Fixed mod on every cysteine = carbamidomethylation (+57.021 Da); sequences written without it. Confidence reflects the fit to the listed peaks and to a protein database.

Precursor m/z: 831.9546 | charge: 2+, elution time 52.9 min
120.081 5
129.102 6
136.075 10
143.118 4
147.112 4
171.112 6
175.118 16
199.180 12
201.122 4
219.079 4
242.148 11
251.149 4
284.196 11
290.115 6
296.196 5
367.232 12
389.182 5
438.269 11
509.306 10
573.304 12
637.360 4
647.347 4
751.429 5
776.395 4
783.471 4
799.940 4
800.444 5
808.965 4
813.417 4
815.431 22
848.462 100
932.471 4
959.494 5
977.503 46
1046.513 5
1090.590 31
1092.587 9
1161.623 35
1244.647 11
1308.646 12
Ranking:
1) LGLAM[Oxidation]ALEPNTTFLR	0.90
Monoisotopic mass: 1661.8811 Da; Matched intensity: 75%; Bond coverage: 9 of 14; Protein match: Fanconi anemia group E protein (FANCE, Q9HB96); Protein's organism: Homo sapiens; Order taken from the database: L1-G2, P9-N10, T11-L14
Matched peaks:
m/z 120.081: imm F
m/z 143.118: a(2)
m/z 171.112: b(2)
m/z 175.118: y(1)
m/z 219.079: internal AM[Oxidation]
m/z 242.148: internal GLA
m/z 284.196: b(3)
m/z 290.115: internal AM[Oxidation]A
m/z 389.182: internal GLAM[Oxidation]
m/z 438.269: b(5)-CH4SO
m/z 509.306: b(6)-CH4SO
m/z 573.304: b(6)
m/z 637.360: y(5)
m/z 751.429: b(8)-CH4SO
m/z 815.431: b(8)
m/z 848.462: y(7)
m/z 959.494: y(8)-H2O
m/z 977.503: y(8)
m/z 1090.590: y(9)
m/z 1161.623: y(10)
m/z 1308.646: y(11)

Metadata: The sample material stems from Homo sapiens. Peptides were generated by digestion with trypsin. Tandem mass spectra were obtained by HCD.